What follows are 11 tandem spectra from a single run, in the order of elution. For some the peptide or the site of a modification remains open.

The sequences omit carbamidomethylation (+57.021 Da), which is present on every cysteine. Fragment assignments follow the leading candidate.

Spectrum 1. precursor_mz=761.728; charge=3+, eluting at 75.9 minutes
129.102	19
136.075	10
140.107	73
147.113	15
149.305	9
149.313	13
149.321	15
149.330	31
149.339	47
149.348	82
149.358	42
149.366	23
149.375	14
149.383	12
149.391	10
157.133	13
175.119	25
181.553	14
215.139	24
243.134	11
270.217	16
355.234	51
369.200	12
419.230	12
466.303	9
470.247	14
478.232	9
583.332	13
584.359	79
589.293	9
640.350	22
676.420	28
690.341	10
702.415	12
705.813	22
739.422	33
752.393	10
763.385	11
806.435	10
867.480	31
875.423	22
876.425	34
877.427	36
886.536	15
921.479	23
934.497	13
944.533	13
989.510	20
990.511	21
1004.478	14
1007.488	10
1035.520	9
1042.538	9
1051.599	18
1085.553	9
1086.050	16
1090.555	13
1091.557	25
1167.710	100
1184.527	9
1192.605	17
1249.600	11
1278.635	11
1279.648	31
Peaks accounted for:
y1	175.119
y3	369.200
y4	470.247
y5	583.332
y11++	640.350
y7	739.422
y8	867.480
b10	1004.478
y9	1051.599
y20++	1085.553
y20++ iso1	1086.050
Sequence: ISGGNDKQGFPMK(prop)QGVLTHGR, low, 40%

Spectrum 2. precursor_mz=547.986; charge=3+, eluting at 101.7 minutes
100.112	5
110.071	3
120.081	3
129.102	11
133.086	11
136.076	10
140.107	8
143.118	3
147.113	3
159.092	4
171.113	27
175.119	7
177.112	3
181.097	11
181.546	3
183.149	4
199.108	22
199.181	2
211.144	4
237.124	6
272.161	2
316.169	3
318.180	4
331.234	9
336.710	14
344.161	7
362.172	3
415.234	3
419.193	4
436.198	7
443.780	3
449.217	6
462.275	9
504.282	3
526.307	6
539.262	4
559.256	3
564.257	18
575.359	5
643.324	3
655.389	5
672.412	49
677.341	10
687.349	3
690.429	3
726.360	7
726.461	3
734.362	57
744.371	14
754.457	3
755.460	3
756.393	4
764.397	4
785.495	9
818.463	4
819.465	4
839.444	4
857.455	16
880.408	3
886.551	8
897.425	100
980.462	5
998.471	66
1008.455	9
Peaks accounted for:
y1-H2O	129.102
a2	143.118
y1	147.113
b2	171.113
y2	331.234
y5++	336.710
y3	462.275
int. PLMK(prop)	526.307
int. PSCTI	559.256
y4	575.359
b6	643.324
y5-NH3	655.389
y5	672.412
b7-H2O	726.360
b7	744.371
y6	785.495
b8-H2O	839.444
b8	857.455
Sequence: GLKPSCTIIPLMK(prop)K, fairly high, 90%
Protein match: Fatty acid synthase (FASN, P49327)
Stretches of unproven order: G1-L2, K3-C6

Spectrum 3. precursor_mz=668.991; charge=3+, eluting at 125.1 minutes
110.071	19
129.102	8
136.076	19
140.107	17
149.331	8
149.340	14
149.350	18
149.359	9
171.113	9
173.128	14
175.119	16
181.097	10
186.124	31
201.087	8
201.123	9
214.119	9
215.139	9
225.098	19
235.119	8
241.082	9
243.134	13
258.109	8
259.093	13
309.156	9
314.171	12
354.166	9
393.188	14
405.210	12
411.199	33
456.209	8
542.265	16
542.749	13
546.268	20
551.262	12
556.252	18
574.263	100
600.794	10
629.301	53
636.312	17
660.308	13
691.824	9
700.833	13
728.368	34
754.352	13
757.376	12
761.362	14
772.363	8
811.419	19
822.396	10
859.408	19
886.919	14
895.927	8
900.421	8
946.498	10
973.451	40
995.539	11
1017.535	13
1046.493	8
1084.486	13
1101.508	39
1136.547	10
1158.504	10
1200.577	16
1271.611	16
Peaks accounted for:
immonium H	110.071
y1-H2O	129.102
immonium Y	136.076
a2	186.124
b2	214.119
y14-H2O++	822.396
y15-H2O++	886.919
y15++	895.927
y7	946.498
y8	1017.535
Sequence: NVESGEEELASK(prop)LDHYK as its M+1 isotope, very low, 35%

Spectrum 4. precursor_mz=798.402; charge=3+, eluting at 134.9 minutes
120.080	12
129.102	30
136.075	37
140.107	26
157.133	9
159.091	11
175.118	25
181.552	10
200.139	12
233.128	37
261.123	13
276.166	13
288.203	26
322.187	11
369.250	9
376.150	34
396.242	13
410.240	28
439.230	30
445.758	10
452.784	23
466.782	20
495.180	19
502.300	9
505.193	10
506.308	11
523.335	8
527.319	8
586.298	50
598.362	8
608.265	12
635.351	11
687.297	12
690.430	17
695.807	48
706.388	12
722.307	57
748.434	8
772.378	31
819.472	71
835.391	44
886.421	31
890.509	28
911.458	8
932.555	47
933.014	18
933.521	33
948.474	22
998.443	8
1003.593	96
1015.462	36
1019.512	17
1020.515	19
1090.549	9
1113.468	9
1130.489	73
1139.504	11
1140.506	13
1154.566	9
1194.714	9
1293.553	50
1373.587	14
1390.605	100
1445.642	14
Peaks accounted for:
immonium F	120.080
immonium Y	136.075
a2	157.133
immonium W	159.091
y1	175.118
int. PY-CO	233.128
int. PY	261.123
y2	276.166
int. K(prop)H	322.187
b3	369.250
int. PYD	376.150
b6++	410.240
y3	439.230
b7++	466.782
b8++	502.300
int. PYDE	505.193
b4	506.308
y4	586.298
int. K(prop)HK(prop)E	635.351
y10-NH3++	687.297
b5	690.430
y10++	695.807
y5	772.378
b6	819.472
y6	886.421
b7	932.555
y7-NH3	998.443
b8	1003.593
y7	1015.462
y8-NH3	1113.468
y8	1130.489
y9	1293.553
y10-NH3	1373.587
y10	1390.605
Sequence: LAK(prop)HK(prop)ELAPYDENWFYTR, fairly high, 90%
Protein match: Small ribosomal subunit protein eS19 (RPS19, P39019)
Stretches of unproven order: L1-K3

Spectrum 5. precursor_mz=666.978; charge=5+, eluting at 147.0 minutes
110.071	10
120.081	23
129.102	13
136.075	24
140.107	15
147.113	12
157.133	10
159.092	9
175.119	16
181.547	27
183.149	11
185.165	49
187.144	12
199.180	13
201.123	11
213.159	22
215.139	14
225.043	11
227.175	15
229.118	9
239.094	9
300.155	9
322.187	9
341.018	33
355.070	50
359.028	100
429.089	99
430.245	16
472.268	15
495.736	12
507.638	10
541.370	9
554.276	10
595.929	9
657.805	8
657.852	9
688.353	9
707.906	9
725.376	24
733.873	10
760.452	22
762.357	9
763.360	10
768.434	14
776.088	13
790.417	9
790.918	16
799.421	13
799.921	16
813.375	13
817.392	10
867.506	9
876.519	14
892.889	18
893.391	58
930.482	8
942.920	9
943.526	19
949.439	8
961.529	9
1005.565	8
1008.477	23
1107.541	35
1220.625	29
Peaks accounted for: none made
Sequence: unidentified

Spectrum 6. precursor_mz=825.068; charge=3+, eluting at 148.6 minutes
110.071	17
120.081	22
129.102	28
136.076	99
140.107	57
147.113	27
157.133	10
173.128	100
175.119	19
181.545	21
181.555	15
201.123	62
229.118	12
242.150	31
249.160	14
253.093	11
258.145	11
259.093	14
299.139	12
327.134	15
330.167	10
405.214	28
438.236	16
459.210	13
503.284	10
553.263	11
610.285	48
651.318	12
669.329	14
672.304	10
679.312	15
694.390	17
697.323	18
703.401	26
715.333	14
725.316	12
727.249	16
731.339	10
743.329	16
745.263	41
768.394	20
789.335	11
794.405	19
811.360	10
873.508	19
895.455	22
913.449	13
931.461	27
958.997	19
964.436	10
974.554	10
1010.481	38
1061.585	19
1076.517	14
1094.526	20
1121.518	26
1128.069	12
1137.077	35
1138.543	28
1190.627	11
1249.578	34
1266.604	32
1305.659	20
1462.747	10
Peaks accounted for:
y1-H2O	129.102
immonium Y	136.076
y1	147.113
y2-NH3	258.145
b3	405.214
y3	438.236
y4	553.263
y5	610.285
b6	768.394
y6	794.405
y7	895.455
b7-H2O	913.449
b7	931.461
y8	1010.481
b8-H2O	1076.517
b8	1094.526
y9-NH3	1121.518
y9	1138.543
y10-NH3	1249.578
y10	1266.604
Sequence: YGK(prop)SLYYYIQQDTK(prop)GDYQK, fairly high, 90%
Stretches of unproven order: Y1-K3, S4-Y6, Y17-Q18

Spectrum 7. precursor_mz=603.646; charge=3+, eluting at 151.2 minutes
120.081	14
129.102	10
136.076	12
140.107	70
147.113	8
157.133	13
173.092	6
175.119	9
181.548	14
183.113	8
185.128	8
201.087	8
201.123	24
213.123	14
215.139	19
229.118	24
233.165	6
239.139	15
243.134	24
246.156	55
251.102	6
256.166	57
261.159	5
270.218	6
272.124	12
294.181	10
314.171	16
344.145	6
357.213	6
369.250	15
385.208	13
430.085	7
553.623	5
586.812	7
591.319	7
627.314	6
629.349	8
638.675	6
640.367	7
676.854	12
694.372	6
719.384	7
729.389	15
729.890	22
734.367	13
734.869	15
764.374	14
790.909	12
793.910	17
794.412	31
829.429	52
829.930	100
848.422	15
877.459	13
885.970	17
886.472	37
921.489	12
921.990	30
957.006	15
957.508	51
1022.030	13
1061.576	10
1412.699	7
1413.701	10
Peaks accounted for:
immonium F	120.081
y1-H2O	129.102
immonium Y	136.076
y1	147.113
a2	201.123
b2	229.118
y2	294.181
y9-NH3++	586.812
y5	627.314
y10++	676.854
y11++	734.367
y11++ iso1	734.869
y6	764.374
y12++	790.909
y13++	848.422
y7	877.459
y8	1061.576
Sequence: IDIDYQK(prop)LHDAFFK, fairly high, 90%
Protein match: Splicing factor 3B subunit 2 (SF3B2, Q13435)
Stretches of unproven order: Y5-Q6, D10-F12

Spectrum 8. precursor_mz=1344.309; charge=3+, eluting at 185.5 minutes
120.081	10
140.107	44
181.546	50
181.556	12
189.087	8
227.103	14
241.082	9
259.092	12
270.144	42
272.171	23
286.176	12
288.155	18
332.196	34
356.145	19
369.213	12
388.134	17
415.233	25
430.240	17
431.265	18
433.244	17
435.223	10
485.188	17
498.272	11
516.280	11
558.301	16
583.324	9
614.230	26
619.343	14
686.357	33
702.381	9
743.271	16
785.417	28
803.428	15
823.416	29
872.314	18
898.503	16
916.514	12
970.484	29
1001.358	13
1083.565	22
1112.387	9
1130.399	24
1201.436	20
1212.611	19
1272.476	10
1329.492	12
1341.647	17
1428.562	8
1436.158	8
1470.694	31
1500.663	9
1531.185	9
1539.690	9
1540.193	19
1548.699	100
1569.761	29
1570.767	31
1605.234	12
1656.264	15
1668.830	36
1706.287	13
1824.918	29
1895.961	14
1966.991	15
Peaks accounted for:
immonium F	120.081
b2	189.087
int. PE	227.103
int. EE-H2O	241.082
int. EE	259.092
b3-H2O	270.144
y2	272.171
int. K(prop)T	286.176
b3	288.155
int. FK(prop)	332.196
int. PEE	356.145
int. EEE	388.134
int. FK(prop)T-H2O	415.233
y4	430.240
int. VFK(prop)	431.265
int. FK(prop)T	433.244
b4	435.223
int. PEEE	485.188
y5	558.301
int. PEEEE	614.230
b5	619.343
y6	686.357
b6-H2O	702.381
int. PEEEEE	743.271
b7-H2O	803.428
y7	823.416
b8-H2O	916.514
y8	970.484
y9	1083.565
y10	1212.611
y11	1341.647
y12	1470.694
y27-H2O++	1539.690
y27-NH3++	1540.193
y27++	1548.699
y13	1569.761
y13 iso1	1570.767
y28++	1605.234
y14	1668.830
y30++	1706.287
y16	1824.918
y17	1895.961
y18	1966.991
Sequence: STVFK(prop)TTIPEEEEEEEEAAGVVVEEELFHQQGTPR as its M+1 isotope, fairly high, 90%
Protein match: Lamin-B1 (LMNB1, P20700)
Stretches of unproven order: S1-T2, P9-E17, G20-V21, G32-T33, P34-R35

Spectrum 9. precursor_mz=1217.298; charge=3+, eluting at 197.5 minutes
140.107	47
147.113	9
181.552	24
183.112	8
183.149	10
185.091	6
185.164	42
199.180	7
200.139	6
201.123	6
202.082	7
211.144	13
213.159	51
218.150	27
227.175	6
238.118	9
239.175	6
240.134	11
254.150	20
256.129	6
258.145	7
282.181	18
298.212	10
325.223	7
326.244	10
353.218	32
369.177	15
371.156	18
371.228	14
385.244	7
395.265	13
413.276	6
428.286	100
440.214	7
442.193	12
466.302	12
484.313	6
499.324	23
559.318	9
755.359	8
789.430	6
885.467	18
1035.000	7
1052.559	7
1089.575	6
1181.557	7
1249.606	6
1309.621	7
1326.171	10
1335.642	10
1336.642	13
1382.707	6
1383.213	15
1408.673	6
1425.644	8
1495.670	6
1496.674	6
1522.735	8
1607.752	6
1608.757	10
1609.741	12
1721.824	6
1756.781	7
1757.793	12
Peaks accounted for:
y9	885.467
b20++	1035.000
b25++	1326.171
b26++	1382.707
b26++ iso1	1383.213
b16-H2O	1608.757
b16-NH3	1609.741
Sequence: WNTEDKVSHVSTGGGASLELLEGK(prop)VLPGVDALSNI as its M+1 isotope, low, 40%

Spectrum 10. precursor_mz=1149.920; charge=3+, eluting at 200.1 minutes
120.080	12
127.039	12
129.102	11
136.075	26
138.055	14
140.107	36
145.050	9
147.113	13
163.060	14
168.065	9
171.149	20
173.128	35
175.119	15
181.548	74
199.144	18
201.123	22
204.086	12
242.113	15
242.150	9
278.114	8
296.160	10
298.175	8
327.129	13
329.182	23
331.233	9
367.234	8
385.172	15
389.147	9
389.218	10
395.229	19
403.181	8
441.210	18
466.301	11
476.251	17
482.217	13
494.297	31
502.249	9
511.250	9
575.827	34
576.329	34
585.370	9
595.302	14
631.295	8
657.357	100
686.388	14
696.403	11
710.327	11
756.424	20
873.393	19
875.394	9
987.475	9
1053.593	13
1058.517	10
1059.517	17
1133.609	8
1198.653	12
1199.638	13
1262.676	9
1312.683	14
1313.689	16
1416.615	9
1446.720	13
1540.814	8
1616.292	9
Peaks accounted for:
immonium F	120.080
y1-H2O	129.102
immonium Y	136.075
y1	147.113
a2	173.128
b2	201.123
int. PPT	296.160
int. PTV	298.175
int. PGGD	327.129
b3	329.182
y3	331.233
int. IQF	389.218
int. PPTV	395.229
b4	476.251
int. PPTVV	494.297
int. PGGDLA	511.250
y12++	575.827
y12++ iso1	576.329
y7	657.357
int. PTGFK(prop)V	686.388
y8	756.424
y11	1053.593
y12-NH3	1133.609
Sequence: SIQFVDWCPTGFK(prop)VGINYQPPTVVPGGDLAK as its M+1 isotope, low, 40%

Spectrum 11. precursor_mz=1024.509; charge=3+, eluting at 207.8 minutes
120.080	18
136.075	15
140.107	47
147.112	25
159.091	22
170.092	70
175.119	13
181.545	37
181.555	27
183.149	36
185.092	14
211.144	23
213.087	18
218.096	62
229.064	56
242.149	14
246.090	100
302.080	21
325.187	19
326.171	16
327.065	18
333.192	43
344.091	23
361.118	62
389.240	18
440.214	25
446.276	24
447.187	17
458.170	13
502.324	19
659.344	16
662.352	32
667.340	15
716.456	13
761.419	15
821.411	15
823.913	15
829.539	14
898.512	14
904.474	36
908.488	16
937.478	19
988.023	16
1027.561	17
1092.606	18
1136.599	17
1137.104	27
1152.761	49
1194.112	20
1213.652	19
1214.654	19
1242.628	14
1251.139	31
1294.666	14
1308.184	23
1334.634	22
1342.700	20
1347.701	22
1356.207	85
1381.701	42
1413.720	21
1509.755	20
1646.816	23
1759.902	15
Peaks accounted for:
immonium F	120.080
y1	147.112
immonium W	159.091
int. PL-CO	183.149
int. DP-CO	185.092
int. PL	211.144
int. DP	213.087
a2	218.096
b2-NH3	229.064
b2	246.090
int. PLN	325.187
int. DPL	326.171
y2	333.192
b3-NH3	344.091
b3	361.118
int. DPLN	440.214
y3	446.276
b4	458.170
y5	662.352
int. PLNDNI	667.340
y6	761.419
y13++	823.913
y23+++	904.474
y7	908.488
y8	1092.606
y19++	1136.599
y19++ iso1	1137.104
y20++	1194.112
y21-NH3++	1242.628
y21++	1251.139
y10	1294.666
y23-NH3++	1347.701
y23++	1356.207
y11	1381.701
y24++	1413.720
y12	1509.755
y13	1646.816
y14	1759.902
Sequence: NMDPLNDNIATLLHQSSDK(prop)FVSELWK, fairly high, 90%
Protein match: Myosin-9 (MYH9, P35579)
Stretches of unproven order: N1-M2, N8-L12, S17-D18, S22-E23

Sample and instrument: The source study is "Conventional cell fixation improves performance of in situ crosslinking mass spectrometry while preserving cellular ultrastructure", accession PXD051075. Species in the dataset: Escherichia coli and Homo sapiens. Conditions of this sample: strain: A549; material: cells; treatment: 4% formaldehyde fixation; dose: 1 mM labeling reagent; time: 30 min labeling; medium: Ham's F-12K with 10% FBS. Digested with trypsin. Acquisition: HCD on Orbitrap Eclipse.